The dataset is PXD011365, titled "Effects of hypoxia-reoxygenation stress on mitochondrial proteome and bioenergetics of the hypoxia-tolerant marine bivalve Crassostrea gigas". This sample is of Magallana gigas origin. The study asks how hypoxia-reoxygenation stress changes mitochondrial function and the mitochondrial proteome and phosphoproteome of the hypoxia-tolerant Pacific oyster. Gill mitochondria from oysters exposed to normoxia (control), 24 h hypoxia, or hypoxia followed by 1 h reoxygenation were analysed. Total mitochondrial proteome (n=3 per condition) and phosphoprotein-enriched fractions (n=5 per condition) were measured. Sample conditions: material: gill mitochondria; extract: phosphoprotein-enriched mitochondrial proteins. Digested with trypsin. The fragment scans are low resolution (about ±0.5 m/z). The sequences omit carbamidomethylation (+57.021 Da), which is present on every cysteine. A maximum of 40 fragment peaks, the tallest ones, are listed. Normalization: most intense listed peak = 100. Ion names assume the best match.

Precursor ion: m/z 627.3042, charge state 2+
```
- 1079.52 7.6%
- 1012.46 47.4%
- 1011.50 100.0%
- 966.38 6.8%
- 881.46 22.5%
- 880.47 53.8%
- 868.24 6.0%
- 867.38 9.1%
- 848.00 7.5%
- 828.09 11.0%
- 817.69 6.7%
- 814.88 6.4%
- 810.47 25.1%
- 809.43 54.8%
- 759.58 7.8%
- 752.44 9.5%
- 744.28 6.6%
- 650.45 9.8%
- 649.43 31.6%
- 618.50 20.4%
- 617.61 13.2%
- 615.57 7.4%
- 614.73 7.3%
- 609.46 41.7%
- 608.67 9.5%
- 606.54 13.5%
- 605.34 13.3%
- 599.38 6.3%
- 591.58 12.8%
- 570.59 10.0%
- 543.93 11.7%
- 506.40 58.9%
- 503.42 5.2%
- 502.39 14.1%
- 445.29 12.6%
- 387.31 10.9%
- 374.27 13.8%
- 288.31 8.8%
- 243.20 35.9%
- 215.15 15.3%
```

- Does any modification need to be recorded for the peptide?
  No modification to report.

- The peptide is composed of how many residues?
  The peptide is 10 residues long.

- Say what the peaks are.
  215.15 is a2+ | 243.20 is b2+ | 288.31 is y2+ | 374.27 is b3+ | 387.31 is y3+ | 445.29 is b4+ | 502.39 is y4+ | 503.42 is y4+ iso1 | 506.40 is y8++ | 605.34 is b5+ | 618.50 is prec-H2O++ | 649.43 is y5+ | 650.45 is y5+ iso1 | 752.44 is b6+ | 809.43 is y6+ | 810.47 is y6+ iso1 | 867.38 is b7+ | 868.24 is b7+ iso1 | 880.47 is y7+ | 881.46 is y7+ iso1 | 966.38 is b8+ | 1011.50 is y8+ | 1012.46 is y8+ iso1 | 1079.52 is b9+

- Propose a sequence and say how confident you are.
  IEMACFDVIR
Assignment confidence: 99%

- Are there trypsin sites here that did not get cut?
  None were missed.